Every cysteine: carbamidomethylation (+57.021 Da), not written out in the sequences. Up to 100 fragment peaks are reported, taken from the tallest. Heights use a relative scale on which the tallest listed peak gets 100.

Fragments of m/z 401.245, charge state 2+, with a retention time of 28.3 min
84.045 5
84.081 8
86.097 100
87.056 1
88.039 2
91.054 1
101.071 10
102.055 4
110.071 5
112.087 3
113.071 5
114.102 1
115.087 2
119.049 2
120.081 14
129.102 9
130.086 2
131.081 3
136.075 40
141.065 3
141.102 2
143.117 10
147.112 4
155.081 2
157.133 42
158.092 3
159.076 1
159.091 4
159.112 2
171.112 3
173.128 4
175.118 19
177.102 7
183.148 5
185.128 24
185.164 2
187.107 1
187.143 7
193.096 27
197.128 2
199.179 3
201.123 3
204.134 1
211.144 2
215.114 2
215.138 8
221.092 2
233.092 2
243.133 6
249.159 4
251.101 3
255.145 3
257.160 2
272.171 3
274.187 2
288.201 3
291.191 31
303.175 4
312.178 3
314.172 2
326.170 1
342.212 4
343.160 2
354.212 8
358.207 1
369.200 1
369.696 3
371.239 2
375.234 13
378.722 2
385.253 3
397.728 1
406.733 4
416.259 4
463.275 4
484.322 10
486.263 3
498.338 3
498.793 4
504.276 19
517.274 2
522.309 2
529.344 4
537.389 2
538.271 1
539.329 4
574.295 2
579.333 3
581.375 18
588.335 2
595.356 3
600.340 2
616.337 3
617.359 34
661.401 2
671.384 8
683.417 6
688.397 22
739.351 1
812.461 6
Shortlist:
1) LALETVR	99%
Elemental formula: C35H64N10O11
Calculated monoisotopic mass: 800.4756 Da
Protein: Uncharacterized protein (PTTT1_LOCUS44295, A0A8J9X781)
Precursor neutral mass: 800.475 Da
Interpreted peaks: 86.097 (imm L/I), 157.133 (a2), 617.359 (y5), 185.128 (b2), 688.397 (y6), 504.276 (y4), 175.118 (y1), 375.234 (y3), 215.138 (internal-LE-CO), 243.133 (internal-LE), 84.045 (imm E-H2O), 173.128 (internal-TV-CO), 102.055 (imm E), 201.123 (internal-TV), 486.263 (y4-H2O), 158.092 (y1-NH3), 112.087 (imm R-NH3), 257.160 (y2-NH3), 274.187 (y2), 314.172 (internal-ALE), 358.207 (y3-NH3)

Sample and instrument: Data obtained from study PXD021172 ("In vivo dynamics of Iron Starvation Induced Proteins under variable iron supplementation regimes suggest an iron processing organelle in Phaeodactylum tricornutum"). Source organism: Phaeodactylum tricornutum. Peptides were produced with trypsin as the protease. Instrument | Q Exactive Plus.